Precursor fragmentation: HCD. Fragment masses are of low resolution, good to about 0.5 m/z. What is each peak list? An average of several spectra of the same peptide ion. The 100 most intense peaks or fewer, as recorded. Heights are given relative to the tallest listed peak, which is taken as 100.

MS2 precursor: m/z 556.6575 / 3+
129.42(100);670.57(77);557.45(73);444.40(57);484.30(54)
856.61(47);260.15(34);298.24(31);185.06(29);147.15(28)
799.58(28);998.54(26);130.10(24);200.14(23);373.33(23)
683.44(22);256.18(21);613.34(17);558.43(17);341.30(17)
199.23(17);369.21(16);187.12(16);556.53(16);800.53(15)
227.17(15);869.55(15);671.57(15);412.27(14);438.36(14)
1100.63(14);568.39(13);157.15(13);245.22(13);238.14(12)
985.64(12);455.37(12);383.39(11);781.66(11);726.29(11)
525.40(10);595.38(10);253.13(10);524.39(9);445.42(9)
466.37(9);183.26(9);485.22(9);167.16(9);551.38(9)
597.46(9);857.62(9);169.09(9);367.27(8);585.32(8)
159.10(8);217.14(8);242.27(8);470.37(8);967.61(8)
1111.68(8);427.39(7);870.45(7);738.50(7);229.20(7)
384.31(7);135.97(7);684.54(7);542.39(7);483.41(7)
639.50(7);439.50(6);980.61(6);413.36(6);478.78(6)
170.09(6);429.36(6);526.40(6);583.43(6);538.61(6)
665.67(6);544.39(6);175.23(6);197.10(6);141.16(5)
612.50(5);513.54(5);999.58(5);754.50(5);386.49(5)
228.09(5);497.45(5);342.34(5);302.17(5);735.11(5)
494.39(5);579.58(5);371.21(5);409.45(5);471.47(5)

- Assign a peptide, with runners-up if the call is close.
  AKPSALDEGELLALLK, probability 99%

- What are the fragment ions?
  y(1)-NH3 130.10
y(1) 147.15
b(2) 200.14
y(2)-H2O 242.27
y(2) 260.15
b(4)-NH3 367.27
y(3) 373.33
y(4) 444.40
y(4) iso1 445.42
b(5) 455.37
y(9)-H2O 2+ 484.30
b(6) 568.39
y(6) 670.57
y(6) iso1 671.57
b(7) 683.44
b(7) iso1 684.54
y(14) 2+ 735.11
y(7) 799.58
y(7) iso1 800.53
y(8) 856.61
y(8) iso1 857.62
b(9) 869.55
b(9) iso1 870.45
y(9)-H2O 967.61
y(9) 985.64
b(10) 998.54
b(10) iso1 999.58
y(10) 1100.63
b(11) 1111.68

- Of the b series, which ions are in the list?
  b2, b5, b6, b7, b9, b10 and b11.

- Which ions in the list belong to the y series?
  y1, y2, y3, y4, y6, y7, y8, y9, y10 and y14.